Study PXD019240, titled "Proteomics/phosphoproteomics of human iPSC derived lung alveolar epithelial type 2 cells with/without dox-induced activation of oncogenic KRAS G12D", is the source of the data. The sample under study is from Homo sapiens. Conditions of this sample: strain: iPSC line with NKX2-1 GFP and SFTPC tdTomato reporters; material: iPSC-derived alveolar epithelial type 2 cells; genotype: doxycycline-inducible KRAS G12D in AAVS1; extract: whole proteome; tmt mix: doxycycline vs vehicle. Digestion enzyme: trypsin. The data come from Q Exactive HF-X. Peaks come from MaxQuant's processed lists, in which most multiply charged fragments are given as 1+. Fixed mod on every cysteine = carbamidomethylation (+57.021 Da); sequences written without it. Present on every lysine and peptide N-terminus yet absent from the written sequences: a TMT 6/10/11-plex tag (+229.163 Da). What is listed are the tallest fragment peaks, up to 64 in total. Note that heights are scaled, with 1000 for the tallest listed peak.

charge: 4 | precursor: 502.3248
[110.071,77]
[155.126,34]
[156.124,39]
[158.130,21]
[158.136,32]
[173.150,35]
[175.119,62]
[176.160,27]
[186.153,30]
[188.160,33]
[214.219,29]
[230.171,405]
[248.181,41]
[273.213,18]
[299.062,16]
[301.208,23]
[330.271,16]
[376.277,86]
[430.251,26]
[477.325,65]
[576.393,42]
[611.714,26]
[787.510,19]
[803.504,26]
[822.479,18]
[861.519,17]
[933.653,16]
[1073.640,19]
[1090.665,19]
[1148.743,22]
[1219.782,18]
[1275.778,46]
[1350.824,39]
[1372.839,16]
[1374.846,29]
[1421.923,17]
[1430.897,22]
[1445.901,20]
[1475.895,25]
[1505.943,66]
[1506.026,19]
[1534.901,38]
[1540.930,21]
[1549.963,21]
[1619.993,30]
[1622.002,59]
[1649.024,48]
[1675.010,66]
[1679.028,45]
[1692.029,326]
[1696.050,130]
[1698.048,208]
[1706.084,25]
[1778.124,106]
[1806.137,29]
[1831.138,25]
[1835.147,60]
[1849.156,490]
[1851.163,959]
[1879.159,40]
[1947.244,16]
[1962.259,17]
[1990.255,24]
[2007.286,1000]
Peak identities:
y1+ 376.28
y2+ 477.33
y3+ 576.39
y4+ 933.65
y6+ 1148.74
y7+ 1219.78
y9+ 1706.08
b1+ 301.21
b2+ 430.25
b3+ 787.51
b6+ 1073.64
b7+ 1430.90
a1+ 273.21
intact tag 230.17
Likeliest peptide: AEKASQKVTK
Chance of being right: 90%
Mods: only the fixed ones; Elemental formula: C78[13C]16H164N18[15N]4O24; Theoretical neutral mass: 2005.2707 Da; Intensity explained: 15%; Bond coverage: 8 of 9; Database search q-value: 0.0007; Protein: Band 4.1-like protein 2 (EPB41L2, O43491); Protein positions: 204-213